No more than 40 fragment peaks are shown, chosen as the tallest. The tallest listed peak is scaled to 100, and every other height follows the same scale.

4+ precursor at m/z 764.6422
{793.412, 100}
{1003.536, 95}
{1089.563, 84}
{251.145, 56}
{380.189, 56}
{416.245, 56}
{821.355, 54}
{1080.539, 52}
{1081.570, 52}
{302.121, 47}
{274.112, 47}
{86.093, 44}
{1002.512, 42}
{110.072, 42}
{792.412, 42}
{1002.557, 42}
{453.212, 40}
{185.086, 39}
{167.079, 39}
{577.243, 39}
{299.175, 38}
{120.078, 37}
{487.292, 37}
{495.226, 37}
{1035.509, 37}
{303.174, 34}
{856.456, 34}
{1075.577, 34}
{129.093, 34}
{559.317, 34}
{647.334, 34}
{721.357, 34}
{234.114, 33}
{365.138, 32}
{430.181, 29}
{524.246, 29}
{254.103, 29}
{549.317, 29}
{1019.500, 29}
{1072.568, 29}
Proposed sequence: DWQLHITQGFSPSAALNVSPLENLNFR via the M+1 peak (moderate, 80%) / DWQLHITQ(deam)GFSPSAALNVSPLENLNFR (very weak, 5%)
Measured neutral mass: 3054.540 Da (M+1 peak)
Identified fragments for the leading candidate:
{793.412, 100} = b6+
{1003.536, 95} = none
{1089.563, 84} = y9+
{251.145, 56} = none
{380.189, 56} = none
{416.245, 56} = none
{821.355, 54} = none
{1080.539, 52} = none
{1081.570, 52} = none
{302.121, 47} = b2+
{274.112, 47} = none
{86.093, 44} = none
{1002.512, 42} = none
{110.072, 42} = imm. H
{792.412, 42} = y6+
{1002.557, 42} = y8+
{453.212, 40} = none
{185.086, 39} = none
{167.079, 39} = none
{577.243, 39} = none
{299.175, 38} = int. ALN
{120.078, 37} = none
{487.292, 37} = none
{495.226, 37} = none
{1035.509, 37} = none
{303.174, 34} = none
{856.456, 34} = none
{1075.577, 34} = b20++
{129.093, 34} = none
{559.317, 34} = none
{647.334, 34} = none
{721.357, 34} = none
{234.114, 33} = none
{365.138, 32} = none
{430.181, 29} = b3+
{524.246, 29} = none
{254.103, 29} = none
{549.317, 29} = y4+
{1019.500, 29} = none
{1072.568, 29} = y9-NH3+

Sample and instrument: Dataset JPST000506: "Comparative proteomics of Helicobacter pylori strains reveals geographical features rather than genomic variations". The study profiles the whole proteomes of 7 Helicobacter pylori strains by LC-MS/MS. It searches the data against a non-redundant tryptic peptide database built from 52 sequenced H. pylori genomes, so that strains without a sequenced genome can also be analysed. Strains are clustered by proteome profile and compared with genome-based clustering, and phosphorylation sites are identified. Conditions of this sample: organism: Helicobacter pylori. Peptides were produced with trypsin as the protease.